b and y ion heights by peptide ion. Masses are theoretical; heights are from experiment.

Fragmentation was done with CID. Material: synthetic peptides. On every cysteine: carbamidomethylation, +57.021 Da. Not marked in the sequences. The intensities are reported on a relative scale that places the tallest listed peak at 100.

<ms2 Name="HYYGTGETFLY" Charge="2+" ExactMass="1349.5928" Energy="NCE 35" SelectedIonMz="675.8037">
<msms>
<p Mz="295.1652" intensity="35" annotation="y2"/>
<p Mz="301.1295" intensity="2" annotation="b2"/>
<p Mz="442.2336" intensity="7" annotation="y3"/>
<p Mz="464.1928" intensity="4" annotation="b3"/>
<p Mz="521.2143" intensity="11" annotation="b4"/>
<p Mz="543.2813" intensity="1" annotation="y4"/>
<p Mz="585.2667" intensity="100" annotation="b10^2"/>
<p Mz="622.2620" intensity="4" annotation="b5"/>
<p Mz="729.3454" intensity="4" annotation="y6"/>
<p Mz="808.3260" intensity="5" annotation="b7"/>
<p Mz="887.4146" intensity="2" annotation="y8"/>
<p Mz="909.3737" intensity="6" annotation="b8"/>
<p Mz="1056.4421" intensity="33" annotation="b9"/>
<p Mz="1169.5262" intensity="22" annotation="b10"/>
</msms>
</ms2>

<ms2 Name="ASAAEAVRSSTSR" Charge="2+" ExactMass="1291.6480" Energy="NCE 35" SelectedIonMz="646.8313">
<msms>
<p Mz="230.1135" intensity="9" annotation="b3"/>
<p Mz="262.1510" intensity="5" annotation="y2"/>
<p Mz="301.1506" intensity="7" annotation="b4"/>
<p Mz="347.1855" intensity="2" annotation="y6^2"/>
<p Mz="363.1987" intensity="7" annotation="y3"/>
<p Mz="396.7198" intensity="3" annotation="y7^2"/>
<p Mz="422.2196" intensity="2" annotation="b9^2"/>
<p Mz="430.1932" intensity="7" annotation="b5"/>
<p Mz="432.2383" intensity="100" annotation="y8^2"/>
<p Mz="450.2307" intensity="16" annotation="y4"/>
<p Mz="496.7596" intensity="4" annotation="y9^2"/>
<p Mz="501.2303" intensity="12" annotation="b6"/>
<p Mz="516.2595" intensity="1" annotation="b11^2"/>
<p Mz="532.2782" intensity="11" annotation="y10^2"/>
<p Mz="537.2627" intensity="68" annotation="y5"/>
<p Mz="559.7755" intensity="8" annotation="b12^2"/>
<p Mz="567.7968" intensity="15" annotation="y11^2"/>
<p Mz="600.2988" intensity="11" annotation="b7"/>
<p Mz="611.3127" intensity="26" annotation="y12^2"/>
<p Mz="693.3638" intensity="4" annotation="y6"/>
<p Mz="756.3999" intensity="28" annotation="b8"/>
<p Mz="792.4323" intensity="3" annotation="y7"/>
<p Mz="843.4319" intensity="7" annotation="b9"/>
<p Mz="863.4694" intensity="3" annotation="y8"/>
<p Mz="930.4639" intensity="9" annotation="b10"/>
<p Mz="992.5120" intensity="2" annotation="y9"/>
<p Mz="1031.5116" intensity="12" annotation="b11"/>
<p Mz="1063.5491" intensity="1" annotation="y10"/>
<p Mz="1118.5437" intensity="34" annotation="b12"/>
<p Mz="1134.5862" intensity="1" annotation="y11"/>
<p Mz="1221.6182" intensity="1" annotation="y12"/>
</msms>
</ms2>

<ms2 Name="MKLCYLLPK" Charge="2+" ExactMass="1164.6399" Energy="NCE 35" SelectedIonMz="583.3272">
<msms>
<p Mz="244.1656" intensity="27" annotation="y2"/>
<p Mz="260.1427" intensity="15" annotation="b2"/>
<p Mz="267.1324" intensity="1" annotation="b4^2"/>
<p Mz="317.2021" intensity="1" annotation="y5^2"/>
<p Mz="357.2496" intensity="10" annotation="y3"/>
<p Mz="373.2268" intensity="12" annotation="b3"/>
<p Mz="397.2175" intensity="1" annotation="y6^2"/>
<p Mz="405.2061" intensity="1" annotation="b6^2"/>
<p Mz="453.7595" intensity="1" annotation="y7^2"/>
<p Mz="461.7481" intensity="1" annotation="b7^2"/>
<p Mz="470.3337" intensity="3" annotation="y4"/>
<p Mz="510.2745" intensity="1" annotation="b8^2"/>
<p Mz="517.8070" intensity="26" annotation="y8^2"/>
<p Mz="533.2574" intensity="5" annotation="b4"/>
<p Mz="633.3970" intensity="8" annotation="y5"/>
<p Mz="696.3207" intensity="3" annotation="b5"/>
<p Mz="793.4277" intensity="36" annotation="y6"/>
<p Mz="809.4048" intensity="15" annotation="b6"/>
<p Mz="906.5117" intensity="100" annotation="y7"/>
<p Mz="922.4889" intensity="62" annotation="b7"/>
<p Mz="1019.5417" intensity="2" annotation="b8"/>
<p Mz="1034.6067" intensity="6" annotation="y8"/>
</msms>
</ms2>

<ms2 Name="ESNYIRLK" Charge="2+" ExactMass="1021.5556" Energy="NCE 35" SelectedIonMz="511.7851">
<msms>
<p Mz="147.1128" intensity="2" annotation="y1"/>
<p Mz="217.0819" intensity="5" annotation="b2"/>
<p Mz="260.1969" intensity="12" annotation="y2"/>
<p Mz="265.1947" intensity="1" annotation="y4^2"/>
<p Mz="331.1248" intensity="8" annotation="b3"/>
<p Mz="346.7263" intensity="8" annotation="y5^2"/>
<p Mz="382.1903" intensity="2" annotation="b6^2"/>
<p Mz="403.7478" intensity="44" annotation="y6^2"/>
<p Mz="416.2980" intensity="73" annotation="y3"/>
<p Mz="438.7323" intensity="5" annotation="b7^2"/>
<p Mz="447.2638" intensity="85" annotation="y7^2"/>
<p Mz="494.1881" intensity="71" annotation="b4"/>
<p Mz="529.3820" intensity="100" annotation="y4"/>
<p Mz="607.2722" intensity="2" annotation="b5"/>
<p Mz="692.4454" intensity="48" annotation="y5"/>
<p Mz="763.3734" intensity="14" annotation="b6"/>
<p Mz="806.4883" intensity="29" annotation="y6"/>
<p Mz="876.4574" intensity="31" annotation="b7"/>
<p Mz="893.5203" intensity="3" annotation="y7"/>
</msms>
</ms2>

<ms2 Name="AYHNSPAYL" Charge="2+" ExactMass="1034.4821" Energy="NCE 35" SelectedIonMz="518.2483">
<msms>
<p Mz="235.1077" intensity="1" annotation="b2"/>
<p Mz="287.1244" intensity="1" annotation="b5^2"/>
<p Mz="295.1652" intensity="21" annotation="y2"/>
<p Mz="335.6508" intensity="1" annotation="b6^2"/>
<p Mz="366.2024" intensity="1" annotation="y3"/>
<p Mz="371.1694" intensity="2" annotation="b7^2"/>
<p Mz="372.1666" intensity="1" annotation="b3"/>
<p Mz="401.1981" intensity="1" annotation="y7^2"/>
<p Mz="452.7010" intensity="100" annotation="b8^2"/>
<p Mz="463.2551" intensity="7" annotation="y4"/>
<p Mz="482.7298" intensity="1" annotation="y8^2"/>
<p Mz="486.2096" intensity="1" annotation="b4"/>
<p Mz="550.2871" intensity="1" annotation="y5"/>
<p Mz="573.2416" intensity="7" annotation="b5"/>
<p Mz="664.3301" intensity="1" annotation="y6"/>
<p Mz="670.2944" intensity="1" annotation="b6"/>
<p Mz="741.3315" intensity="37" annotation="b7"/>
<p Mz="801.3890" intensity="1" annotation="y7"/>
<p Mz="904.3948" intensity="32" annotation="b8"/>
<p Mz="964.4523" intensity="1" annotation="y8"/>
</msms>
</ms2>

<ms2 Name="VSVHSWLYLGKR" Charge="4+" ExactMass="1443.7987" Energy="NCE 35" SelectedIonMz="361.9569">
<msms>
<p Mz="152.1106" intensity="1" annotation="y2^2"/>
<p Mz="158.4447" intensity="4" annotation="y4^3"/>
<p Mz="175.1190" intensity="29" annotation="y1"/>
<p Mz="187.1077" intensity="100" annotation="b2"/>
<p Mz="212.1212" intensity="25" annotation="b4^2"/>
<p Mz="237.1634" intensity="34" annotation="y4^2"/>
<p Mz="250.4938" intensity="3" annotation="y6^3"/>
<p Mz="255.6372" intensity="9" annotation="b5^2"/>
<p Mz="303.2139" intensity="6" annotation="y2"/>
<p Mz="312.5202" intensity="3" annotation="y7^3"/>
<p Mz="318.6950" intensity="43" annotation="y5^2"/>
<p Mz="348.6768" intensity="10" annotation="b6^2"/>
<p Mz="360.2354" intensity="1" annotation="y3"/>
<p Mz="405.2189" intensity="6" annotation="b7^2"/>
<p Mz="423.2350" intensity="37" annotation="b4"/>
<p Mz="424.2363" intensity="10" annotation="b11^3"/>
<p Mz="468.2767" intensity="22" annotation="y7^2"/>
<p Mz="473.3195" intensity="48" annotation="y4"/>
<p Mz="486.7505" intensity="7" annotation="b8^2"/>
<p Mz="510.2671" intensity="3" annotation="b5"/>
<p Mz="511.7927" intensity="81" annotation="y8^2"/>
<p Mz="543.2925" intensity="1" annotation="b9^2"/>
<p Mz="571.8033" intensity="29" annotation="b10^2"/>
<p Mz="580.3222" intensity="76" annotation="y9^2"/>
<p Mz="629.8564" intensity="1" annotation="y10^2"/>
<p Mz="636.3828" intensity="17" annotation="y5"/>
<p Mz="673.3724" intensity="1" annotation="y11^2"/>
<p Mz="696.3464" intensity="1" annotation="b6"/>
<p Mz="749.4669" intensity="2" annotation="y6"/>
<p Mz="809.4304" intensity="2" annotation="b7"/>
<p Mz="935.5461" intensity="1" annotation="y7"/>
<p Mz="972.4938" intensity="1" annotation="b8"/>
<p Mz="1022.5782" intensity="1" annotation="y8"/>
</msms>
</ms2>

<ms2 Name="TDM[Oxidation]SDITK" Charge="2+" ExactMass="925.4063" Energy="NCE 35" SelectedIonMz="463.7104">
<msms>
<p Mz="147.1128" intensity="6" annotation="y1"/>
<p Mz="217.0819" intensity="29" annotation="b2"/>
<p Mz="248.1605" intensity="13" annotation="y2"/>
<p Mz="282.1554" intensity="1" annotation="y5^2"/>
<p Mz="355.6731" intensity="16" annotation="y6^2"/>
<p Mz="361.2445" intensity="13" annotation="y3"/>
<p Mz="364.1173" intensity="8" annotation="b3"/>
<p Mz="413.1866" intensity="23" annotation="y7^2"/>
<p Mz="451.1493" intensity="7" annotation="b4"/>
<p Mz="476.2715" intensity="7" annotation="y4"/>
<p Mz="563.3035" intensity="35" annotation="y5"/>
<p Mz="566.1763" intensity="8" annotation="b5"/>
<p Mz="679.2603" intensity="7" annotation="b6"/>
<p Mz="710.3389" intensity="100" annotation="y6"/>
<p Mz="780.3080" intensity="9" annotation="b7"/>
<p Mz="825.3658" intensity="11" annotation="y7"/>
</msms>
</ms2>

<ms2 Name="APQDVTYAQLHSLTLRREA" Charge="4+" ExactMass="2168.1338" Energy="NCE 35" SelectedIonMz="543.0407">
<msms>
<p Mz="169.0972" intensity="2" annotation="b2"/>
<p Mz="188.1030" intensity="1" annotation="y3^2"/>
<p Mz="215.4661" intensity="1" annotation="y5^3"/>
<p Mz="219.0975" intensity="1" annotation="y2"/>
<p Mz="249.1487" intensity="1" annotation="y6^3"/>
<p Mz="266.1535" intensity="1" annotation="y4^2"/>
<p Mz="297.1557" intensity="1" annotation="b3"/>
<p Mz="315.8541" intensity="1" annotation="y8^3"/>
<p Mz="361.5403" intensity="6" annotation="y9^3"/>
<p Mz="373.2194" intensity="1" annotation="y6^2"/>
<p Mz="375.1987" intensity="1" annotation="y3"/>
<p Mz="399.2350" intensity="5" annotation="y10^3"/>
<p Mz="412.1827" intensity="4" annotation="b4"/>
<p Mz="429.7614" intensity="2" annotation="y7^2"/>
<p Mz="441.9212" intensity="3" annotation="y11^3"/>
<p Mz="465.6003" intensity="19" annotation="y12^3"/>
<p Mz="473.2774" intensity="15" annotation="y8^2"/>
<p Mz="511.2511" intensity="7" annotation="b5"/>
<p Mz="519.9547" intensity="20" annotation="y13^3"/>
<p Mz="531.2997" intensity="3" annotation="y4"/>
<p Mz="586.6601" intensity="17" annotation="y15^3"/>
<p Mz="598.3489" intensity="14" annotation="y10^2"/>
<p Mz="598.9881" intensity="16" annotation="b16^3"/>
<p Mz="612.2988" intensity="4" annotation="b6"/>
<p Mz="612.8040" intensity="4" annotation="b11^2"/>
<p Mz="644.3839" intensity="1" annotation="y5"/>
<p Mz="651.0218" intensity="2" annotation="b17^3"/>
<p Mz="656.3200" intensity="9" annotation="b12^2"/>
<p Mz="662.3782" intensity="100" annotation="y11^2"/>
<p Mz="697.8968" intensity="38" annotation="y12^2"/>
<p Mz="700.0395" intensity="13" annotation="y18^3"/>
<p Mz="712.8621" intensity="3" annotation="b13^2"/>
<p Mz="745.4315" intensity="1" annotation="y6"/>
<p Mz="763.3859" intensity="1" annotation="b14^2"/>
<p Mz="775.3621" intensity="4" annotation="b7"/>
<p Mz="779.4285" intensity="19" annotation="y13^2"/>
<p Mz="819.9279" intensity="1" annotation="b15^2"/>
<p Mz="829.9523" intensity="30" annotation="y14^2"/>
<p Mz="846.3992" intensity="1" annotation="b8"/>
<p Mz="858.5156" intensity="1" annotation="y7"/>
<p Mz="879.4865" intensity="7" annotation="y15^2"/>
<p Mz="936.9999" intensity="3" annotation="y16^2"/>
<p Mz="945.5476" intensity="1" annotation="y8"/>
<p Mz="974.4578" intensity="2" annotation="b9"/>
<p Mz="1001.0292" intensity="1" annotation="y17^2"/>
<p Mz="1040.5503" intensity="1" annotation="b18^2"/>
<p Mz="1087.5419" intensity="1" annotation="b10"/>
</msms>
</ms2>

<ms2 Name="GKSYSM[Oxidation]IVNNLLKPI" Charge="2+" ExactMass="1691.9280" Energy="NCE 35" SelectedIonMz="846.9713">
<msms>
<p Mz="273.1557" intensity="1" annotation="b3"/>
<p Mz="357.2496" intensity="15" annotation="y3"/>
<p Mz="392.1889" intensity="1" annotation="b7^2"/>
<p Mz="406.2554" intensity="1" annotation="y7^2"/>
<p Mz="436.2191" intensity="3" annotation="b4"/>
<p Mz="470.3337" intensity="5" annotation="y4"/>
<p Mz="512.3317" intensity="2" annotation="y9^2"/>
<p Mz="523.2511" intensity="8" annotation="b5"/>
<p Mz="555.7661" intensity="3" annotation="b10^2"/>
<p Mz="583.4178" intensity="5" annotation="y5"/>
<p Mz="612.3081" intensity="8" annotation="b11^2"/>
<p Mz="629.3654" intensity="2" annotation="y11^2"/>
<p Mz="668.8501" intensity="9" annotation="b12^2"/>
<p Mz="670.2865" intensity="7" annotation="b6"/>
<p Mz="697.4607" intensity="15" annotation="y6"/>
<p Mz="732.8976" intensity="25" annotation="b13^2"/>
<p Mz="754.4131" intensity="2" annotation="y13^2"/>
<p Mz="781.4240" intensity="21" annotation="b14^2"/>
<p Mz="783.3705" intensity="17" annotation="b7"/>
<p Mz="811.5036" intensity="18" annotation="y7"/>
<p Mz="818.4606" intensity="9" annotation="y14^2"/>
<p Mz="882.4390" intensity="14" annotation="b8"/>
<p Mz="910.5720" intensity="8" annotation="y8"/>
<p Mz="996.4819" intensity="6" annotation="b9"/>
<p Mz="1023.6561" intensity="4" annotation="y9"/>
<p Mz="1110.5248" intensity="5" annotation="b10"/>
<p Mz="1170.6915" intensity="4" annotation="y10"/>
<p Mz="1223.6089" intensity="23" annotation="b11"/>
<p Mz="1257.7235" intensity="5" annotation="y11"/>
<p Mz="1336.6930" intensity="100" annotation="b12"/>
<p Mz="1420.7869" intensity="4" annotation="y12"/>
<p Mz="1464.7880" intensity="55" annotation="b13"/>
<p Mz="1507.8188" intensity="4" annotation="y13"/>
<p Mz="1561.8407" intensity="1" annotation="b14"/>
</msms>
</ms2>

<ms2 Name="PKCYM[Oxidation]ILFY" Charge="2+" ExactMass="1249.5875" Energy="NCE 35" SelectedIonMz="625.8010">
<msms>
<p Mz="182.0812" intensity="4" annotation="y1"/>
<p Mz="226.1550" intensity="3" annotation="b2"/>
<p Mz="275.1281" intensity="1" annotation="b4^2"/>
<p Mz="329.1496" intensity="58" annotation="y2"/>
<p Mz="386.1856" intensity="2" annotation="b3"/>
<p Mz="405.1879" intensity="7" annotation="b6^2"/>
<p Mz="442.2336" intensity="7" annotation="y3"/>
<p Mz="461.7299" intensity="16" annotation="b7^2"/>
<p Mz="535.2641" intensity="100" annotation="b8^2"/>
<p Mz="549.2490" intensity="7" annotation="b4"/>
<p Mz="555.3177" intensity="8" annotation="y4"/>
<p Mz="577.2747" intensity="2" annotation="y8^2"/>
<p Mz="696.2844" intensity="14" annotation="b5"/>
<p Mz="702.3531" intensity="2" annotation="y5"/>
<p Mz="809.3685" intensity="30" annotation="b6"/>
<p Mz="865.4164" intensity="1" annotation="y6"/>
<p Mz="922.4525" intensity="95" annotation="b7"/>
<p Mz="1025.4471" intensity="2" annotation="y7"/>
<p Mz="1069.5209" intensity="21" annotation="b8"/>
<p Mz="1153.5420" intensity="1" annotation="y8"/>
</msms>
</ms2>